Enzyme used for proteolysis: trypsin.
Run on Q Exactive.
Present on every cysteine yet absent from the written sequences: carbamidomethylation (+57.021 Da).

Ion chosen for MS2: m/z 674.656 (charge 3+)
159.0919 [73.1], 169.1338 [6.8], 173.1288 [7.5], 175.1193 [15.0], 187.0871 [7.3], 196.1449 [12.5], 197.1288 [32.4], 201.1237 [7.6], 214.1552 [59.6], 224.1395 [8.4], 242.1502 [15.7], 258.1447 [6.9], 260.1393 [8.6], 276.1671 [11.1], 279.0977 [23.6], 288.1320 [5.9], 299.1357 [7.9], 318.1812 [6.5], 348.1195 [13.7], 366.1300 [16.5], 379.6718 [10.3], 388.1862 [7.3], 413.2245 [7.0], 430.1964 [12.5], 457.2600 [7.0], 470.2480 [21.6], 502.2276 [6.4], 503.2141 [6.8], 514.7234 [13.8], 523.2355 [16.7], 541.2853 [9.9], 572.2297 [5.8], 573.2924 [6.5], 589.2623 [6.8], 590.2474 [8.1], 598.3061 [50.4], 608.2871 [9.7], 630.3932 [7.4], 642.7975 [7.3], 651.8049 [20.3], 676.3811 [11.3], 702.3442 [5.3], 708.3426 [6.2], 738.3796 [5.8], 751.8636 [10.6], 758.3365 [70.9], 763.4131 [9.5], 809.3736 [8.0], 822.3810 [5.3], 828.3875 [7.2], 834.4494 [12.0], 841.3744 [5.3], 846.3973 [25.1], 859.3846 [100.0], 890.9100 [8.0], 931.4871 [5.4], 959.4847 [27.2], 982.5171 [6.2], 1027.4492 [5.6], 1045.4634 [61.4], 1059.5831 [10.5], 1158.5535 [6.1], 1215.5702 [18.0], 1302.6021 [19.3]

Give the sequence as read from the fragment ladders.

Charge 3+ and m/z 674.656 put the neutral mass of the precursor at 2020.946 Da.

The y series is read from the C-terminus and starts from water plus a proton (19.018):
y1 175.1193: +156.1015 = R
y2 276.1671: +101.0478 = T
y3 413.2245: +137.0574 = H
y4 470.2480: +57.0235 = G
y5 541.2853: +71.0373 = A
y6 598.3061: +57.0208 = G
y7 758.3365: +160.0304 = C(+57.02)
y8 859.3846: +101.0481 = T
y9 1045.4634: +186.0788 = W
y10 1158.5535: +113.0901 = L/I
y11 1215.5702: +57.0167 = G
y12 1302.6021: +87.0319 = S
What is left from the last y ion to MH+: 719.35 = a gap, left open

Together the steps give <719.35>SGLWTCGAGHTR, with each open stretch written as its mass. Leu and Ile weigh the same, so both are written L.

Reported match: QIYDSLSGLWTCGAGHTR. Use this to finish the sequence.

QIYDSL weighs 719.349, for the gap of 719.35.
Total: 2020.943 Da calculated, 2020.946 Da from the precursor.

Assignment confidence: 99%
Peak assignments: 159.0919 is Imm-W | 173.1288 is int SL-CO | 175.1193 is y1 | 201.1237 is int SL | 214.1552 is a2 | 224.1395 is b2-H2O | 242.1502 is b2 | 258.1447 is int LSG | 260.1393 is int WT-CO | 276.1671 is y2 | 279.0977 is int YD | 288.1320 is int WT | 348.1195 is int YDS-H2O | 366.1300 is int YDS | 379.6718 is y7^2+ | 388.1862 is b3-NH3 | 413.2245 is y3 | 430.1964 is y8^2+ | 470.2480 is y4 | 502.2276 is b4-H2O | 503.2141 is b4-NH3 | 514.7234 is y9-NH3^2+ | 523.2355 is y9^2+ | 541.2853 is y5 | 589.2623 is b5-H2O | 590.2474 is b5-NH3 | 598.3061 is y6 | 608.2871 is y11^2+ | 642.7975 is y12-H2O^2+ | 651.8049 is y12^2+ | 702.3442 is b6-H2O | 708.3426 is y13^2+ | 751.8636 is y14^2+ | 758.3365 is y7 | 809.3736 is y15^2+ | 841.3744 is y8-H2O | 846.3973 is b8-H2O | 859.3846 is y8 | 890.9100 is y16^2+ | 959.4847 is b9-H2O | 1027.4492 is y9-H2O | 1045.4634 is y9 | 1158.5535 is y10 | 1215.5702 is y11 | 1302.6021 is y12